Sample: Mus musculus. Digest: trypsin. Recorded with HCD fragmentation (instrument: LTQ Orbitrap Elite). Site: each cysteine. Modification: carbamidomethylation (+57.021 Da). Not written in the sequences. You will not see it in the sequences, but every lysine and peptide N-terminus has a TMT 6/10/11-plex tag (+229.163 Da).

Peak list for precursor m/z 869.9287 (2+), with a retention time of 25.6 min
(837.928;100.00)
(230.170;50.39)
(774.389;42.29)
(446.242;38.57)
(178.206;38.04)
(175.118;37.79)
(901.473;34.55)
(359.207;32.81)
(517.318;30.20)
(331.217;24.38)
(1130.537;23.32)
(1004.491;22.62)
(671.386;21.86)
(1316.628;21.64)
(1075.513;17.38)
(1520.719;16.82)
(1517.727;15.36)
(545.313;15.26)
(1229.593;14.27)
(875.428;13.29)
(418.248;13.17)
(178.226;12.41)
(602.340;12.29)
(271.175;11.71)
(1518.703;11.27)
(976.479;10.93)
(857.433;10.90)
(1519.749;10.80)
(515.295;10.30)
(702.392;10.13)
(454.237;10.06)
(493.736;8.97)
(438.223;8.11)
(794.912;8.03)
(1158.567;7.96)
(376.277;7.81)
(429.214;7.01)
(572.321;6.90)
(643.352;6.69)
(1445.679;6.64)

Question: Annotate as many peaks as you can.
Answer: 175.118: y(1) +R, 517.318: y(5), 359.207: b(1) +E, 446.242: b(2) +S, 545.313: b(3) +V, 602.340: b(4) +G, 774.389: b(6) +GD, 875.428: b(7) +T, 1004.491: b(8) +E, 1075.513: b(9) +A, 271.175: y(2)-NH3, 671.386: y(7)-CH4SO, 901.473: y(9)-CH4SO, 1130.537: y(12)-CH4SO, 857.433: b(7)-H2O, 1229.593: b(11)-CH4SO, 331.217: a(1), 418.248: a(2), 976.479: a(8), 837.928: p-CH4SO 2+, 230.170: tag ion

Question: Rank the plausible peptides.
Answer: ESVGGDTEAM(ox)ASALR
ID confidence: 99%

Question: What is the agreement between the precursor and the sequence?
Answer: theoretical_mz=869.9276; error=+1.3 ppm.

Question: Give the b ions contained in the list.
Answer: b1, b2, b3, b4, b6, b7, b8 and b9.

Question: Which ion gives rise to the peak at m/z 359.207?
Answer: The ion b(1) gives the peak at m/z 359.207; it corresponds to the first residue (E), charge 1+.